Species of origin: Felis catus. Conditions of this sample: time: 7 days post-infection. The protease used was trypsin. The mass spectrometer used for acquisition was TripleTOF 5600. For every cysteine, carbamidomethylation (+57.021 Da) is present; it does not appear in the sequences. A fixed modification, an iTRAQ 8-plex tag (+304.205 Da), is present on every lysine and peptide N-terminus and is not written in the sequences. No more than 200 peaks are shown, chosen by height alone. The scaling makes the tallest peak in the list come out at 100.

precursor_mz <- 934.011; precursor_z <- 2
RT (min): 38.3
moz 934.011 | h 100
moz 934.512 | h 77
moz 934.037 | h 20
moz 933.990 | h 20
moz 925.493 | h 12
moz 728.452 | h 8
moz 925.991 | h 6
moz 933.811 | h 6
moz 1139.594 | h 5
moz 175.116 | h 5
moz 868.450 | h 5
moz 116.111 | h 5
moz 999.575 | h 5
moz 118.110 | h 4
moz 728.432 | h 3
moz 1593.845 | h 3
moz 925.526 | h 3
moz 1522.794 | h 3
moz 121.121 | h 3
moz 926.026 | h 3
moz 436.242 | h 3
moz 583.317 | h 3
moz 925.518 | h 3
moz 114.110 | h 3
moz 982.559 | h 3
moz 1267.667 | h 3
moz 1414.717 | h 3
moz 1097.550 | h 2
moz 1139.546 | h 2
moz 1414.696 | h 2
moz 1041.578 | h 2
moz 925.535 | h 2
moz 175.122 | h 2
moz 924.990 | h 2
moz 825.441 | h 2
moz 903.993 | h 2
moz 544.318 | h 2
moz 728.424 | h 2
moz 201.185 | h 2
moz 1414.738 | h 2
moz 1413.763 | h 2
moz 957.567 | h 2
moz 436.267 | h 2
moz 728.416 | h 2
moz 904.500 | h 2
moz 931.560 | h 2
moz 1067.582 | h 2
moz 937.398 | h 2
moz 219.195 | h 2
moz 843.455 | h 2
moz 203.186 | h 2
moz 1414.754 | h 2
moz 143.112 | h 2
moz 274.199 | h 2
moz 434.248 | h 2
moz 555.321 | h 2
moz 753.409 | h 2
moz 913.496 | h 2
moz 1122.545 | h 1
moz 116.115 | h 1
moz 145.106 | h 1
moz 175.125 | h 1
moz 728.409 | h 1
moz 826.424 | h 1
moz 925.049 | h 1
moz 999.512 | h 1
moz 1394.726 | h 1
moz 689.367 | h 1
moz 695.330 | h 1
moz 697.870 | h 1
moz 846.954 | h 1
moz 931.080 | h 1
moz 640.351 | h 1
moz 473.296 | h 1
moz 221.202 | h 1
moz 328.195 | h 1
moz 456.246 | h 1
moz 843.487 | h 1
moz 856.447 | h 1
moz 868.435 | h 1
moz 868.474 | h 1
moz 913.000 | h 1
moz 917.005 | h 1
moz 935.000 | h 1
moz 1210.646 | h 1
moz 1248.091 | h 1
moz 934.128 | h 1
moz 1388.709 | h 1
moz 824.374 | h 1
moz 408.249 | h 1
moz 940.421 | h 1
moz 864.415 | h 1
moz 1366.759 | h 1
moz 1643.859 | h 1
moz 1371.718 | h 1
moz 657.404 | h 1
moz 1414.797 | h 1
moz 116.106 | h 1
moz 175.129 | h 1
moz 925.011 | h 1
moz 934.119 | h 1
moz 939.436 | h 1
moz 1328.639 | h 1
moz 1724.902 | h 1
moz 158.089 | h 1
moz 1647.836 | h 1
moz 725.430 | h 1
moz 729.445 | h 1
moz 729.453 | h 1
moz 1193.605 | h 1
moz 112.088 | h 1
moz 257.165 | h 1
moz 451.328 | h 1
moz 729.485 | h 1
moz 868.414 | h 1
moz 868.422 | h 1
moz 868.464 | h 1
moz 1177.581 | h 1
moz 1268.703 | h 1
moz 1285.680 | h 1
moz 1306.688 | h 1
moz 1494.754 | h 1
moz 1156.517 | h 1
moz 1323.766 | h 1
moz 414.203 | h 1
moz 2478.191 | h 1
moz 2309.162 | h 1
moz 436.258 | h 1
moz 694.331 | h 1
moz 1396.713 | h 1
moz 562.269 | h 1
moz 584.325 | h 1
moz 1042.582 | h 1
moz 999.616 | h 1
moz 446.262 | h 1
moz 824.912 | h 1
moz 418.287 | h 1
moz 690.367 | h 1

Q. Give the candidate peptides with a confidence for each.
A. MFGIDRDAIAQAVR
Conf.: confident, 99%

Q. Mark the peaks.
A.
112.088: R-NH3 immonium
114.110: reporter
116.106: reporter
116.111: reporter
116.115: reporter
118.110: reporter
121.121: reporter
158.089: y1-NH3
175.122: y1
257.165: y2-NH3
328.195: y3-NH3
436.258: b1
456.246: y4-NH3
544.318: y5
555.321: a2
583.317: b2
584.325: b2+i
640.351: b3
657.404: y6
689.367: b10-NH3^2
697.870: b10^2
728.432: y7
825.441: y8-H2O
826.424: y8-NH3
843.455: y8
846.954: b13^2
868.450: b5
925.011: parent-H2O^2
925.493: parent-NH3^2
934.011: parent^2
982.559: y9-NH3
999.575: y9
1097.550: y10-NH3
1122.545: b7-NH3
1139.594: b7
1193.605: b8-NH3
1210.646: y11-NH3
1267.667: y12-NH3
1306.688: b9-NH3
1394.726: b10
1413.763: y13-H2O
1414.738: y13-NH3
1522.794: b11
1593.845: b12

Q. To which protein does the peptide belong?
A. Transketolase (TKT, A0ABI7YVR3), residues 667 to 680.